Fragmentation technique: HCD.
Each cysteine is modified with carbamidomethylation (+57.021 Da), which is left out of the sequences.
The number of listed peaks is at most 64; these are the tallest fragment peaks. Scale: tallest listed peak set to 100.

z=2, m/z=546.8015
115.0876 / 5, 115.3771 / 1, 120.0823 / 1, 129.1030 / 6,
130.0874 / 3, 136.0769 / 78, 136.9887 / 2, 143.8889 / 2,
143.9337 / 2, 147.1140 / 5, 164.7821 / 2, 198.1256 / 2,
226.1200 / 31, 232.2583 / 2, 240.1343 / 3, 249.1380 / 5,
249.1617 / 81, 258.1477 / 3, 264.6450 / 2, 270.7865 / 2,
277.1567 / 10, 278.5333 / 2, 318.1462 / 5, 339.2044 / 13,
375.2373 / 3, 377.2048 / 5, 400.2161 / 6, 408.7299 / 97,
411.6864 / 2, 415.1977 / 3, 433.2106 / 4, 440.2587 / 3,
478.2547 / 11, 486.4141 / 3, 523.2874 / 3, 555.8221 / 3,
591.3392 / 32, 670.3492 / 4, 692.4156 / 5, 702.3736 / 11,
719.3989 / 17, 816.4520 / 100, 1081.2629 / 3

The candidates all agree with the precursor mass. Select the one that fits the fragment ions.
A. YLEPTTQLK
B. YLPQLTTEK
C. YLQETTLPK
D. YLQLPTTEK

YLPQLTTEK, listed as B.

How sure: very high, 99%
Explained peaks:
y1	147.11
y3	377.20
y4	478.25
y5	591.34
y6	719.40
y7	816.45
y7²⁺	408.73
b2	277.16
y1-H2O	129.10
y1-NH3	130.09
y2-H2O	258.15
y6-NH3	702.37
y7-NH3²⁺	400.22
a2	249.16
internal PQ-CO	198.13
internal PQ	226.12
internal LPQ	339.20
internal PQLTTE	670.35
immonium Y	136.08